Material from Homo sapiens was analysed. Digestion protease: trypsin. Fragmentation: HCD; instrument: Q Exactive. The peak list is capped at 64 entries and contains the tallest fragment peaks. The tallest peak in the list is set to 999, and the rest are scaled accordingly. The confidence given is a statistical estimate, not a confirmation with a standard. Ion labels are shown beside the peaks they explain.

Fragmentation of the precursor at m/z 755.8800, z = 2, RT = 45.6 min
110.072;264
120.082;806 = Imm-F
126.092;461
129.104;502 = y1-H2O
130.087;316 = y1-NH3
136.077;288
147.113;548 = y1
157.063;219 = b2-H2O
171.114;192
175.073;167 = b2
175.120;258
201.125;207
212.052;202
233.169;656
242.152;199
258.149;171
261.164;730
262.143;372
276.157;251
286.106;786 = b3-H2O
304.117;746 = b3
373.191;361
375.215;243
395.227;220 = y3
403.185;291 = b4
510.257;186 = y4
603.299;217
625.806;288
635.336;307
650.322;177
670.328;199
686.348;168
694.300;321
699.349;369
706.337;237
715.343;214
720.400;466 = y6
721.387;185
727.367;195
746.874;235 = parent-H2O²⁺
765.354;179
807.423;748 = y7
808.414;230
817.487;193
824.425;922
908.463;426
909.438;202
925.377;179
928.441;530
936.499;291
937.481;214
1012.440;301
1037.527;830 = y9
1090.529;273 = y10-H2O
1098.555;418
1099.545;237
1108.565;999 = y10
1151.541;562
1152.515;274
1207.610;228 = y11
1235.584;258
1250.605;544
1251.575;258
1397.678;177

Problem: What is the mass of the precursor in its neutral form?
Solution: By the relation M = (m/z − 1.00728) × 2, M is 1509.745 Da.

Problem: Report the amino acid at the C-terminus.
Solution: Lysine [K].

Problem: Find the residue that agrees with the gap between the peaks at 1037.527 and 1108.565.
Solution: The residue matching the gap of 71.038 is alanine (A), residue mass 71.037.

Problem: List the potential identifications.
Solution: SSEVATESPLDFTK (99%)